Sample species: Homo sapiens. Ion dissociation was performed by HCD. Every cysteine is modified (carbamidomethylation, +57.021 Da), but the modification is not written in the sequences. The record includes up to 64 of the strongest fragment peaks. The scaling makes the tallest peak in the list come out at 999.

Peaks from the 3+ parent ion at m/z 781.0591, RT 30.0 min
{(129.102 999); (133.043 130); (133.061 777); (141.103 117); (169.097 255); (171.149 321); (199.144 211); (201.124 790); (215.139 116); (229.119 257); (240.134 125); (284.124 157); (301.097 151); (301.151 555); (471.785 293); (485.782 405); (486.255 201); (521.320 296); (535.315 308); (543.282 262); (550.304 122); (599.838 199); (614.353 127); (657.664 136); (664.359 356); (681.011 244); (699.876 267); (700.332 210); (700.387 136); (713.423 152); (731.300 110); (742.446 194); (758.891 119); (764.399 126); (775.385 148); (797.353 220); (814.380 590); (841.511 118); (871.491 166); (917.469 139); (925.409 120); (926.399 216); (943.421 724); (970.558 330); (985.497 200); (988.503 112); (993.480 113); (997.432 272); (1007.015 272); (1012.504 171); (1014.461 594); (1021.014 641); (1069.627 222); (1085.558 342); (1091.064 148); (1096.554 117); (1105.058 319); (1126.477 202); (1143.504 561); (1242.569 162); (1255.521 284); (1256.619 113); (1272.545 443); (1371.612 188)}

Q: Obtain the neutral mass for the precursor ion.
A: The neutral mass is 2340.155 Da, from (m/z − 1.00728) × 3.

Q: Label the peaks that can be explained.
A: [(133.061, "y1"), (141.103, "int. AP-CO"), (169.097, "int. AP"), (171.149, "int. VV-CO"), (199.144, "int. VV"), (201.124, "a2"), (229.119, "b2"), (240.134, "int. APA"), (284.124, "y3-NH3"), (301.151, "y3"), (485.782, "b8++"), (486.255, "b4"), (535.315, "b9++"), (599.838, "b10++"), (614.353, "b5"), (664.359, "b11++"), (699.876, "b12++"), (700.332, "y7"), (742.446, "b6"), (764.399, "b13++"), (775.385, "prec-NH3+++"), (797.353, "y8-NH3"), (814.380, "y8"), (871.491, "b7"), (925.409, "y9-H2O"), (926.399, "y9-NH3"), (943.421, "y9"), (970.558, "b8"), (985.497, "b17++"), (997.432, "y10-NH3"), (1012.504, "b18-NH3++"), (1014.461, "y10"), (1021.014, "b18++"), (1069.627, "b9"), (1096.554, "b20-NH3++"), (1105.058, "b20++"), (1126.477, "y11-NH3"), (1143.504, "y11"), (1255.521, "y12-NH3"), (1272.545, "y12"), (1371.612, "y13")]

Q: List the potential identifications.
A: DLKEKKEVVEEAENGRDAPAN - firm, 99%

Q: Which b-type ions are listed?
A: b2, b4, b5, b6, b7, b8, b9, b10, b11, b12, b13, b17, b18 and b20.

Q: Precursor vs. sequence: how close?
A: theoretical_mz=781.0592; error=-0.1 ppm.

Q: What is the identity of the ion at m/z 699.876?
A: For m/z 699.876, the assignment is b12++: the first 12 residues (DLKEKKEVVEEA), charge 2+.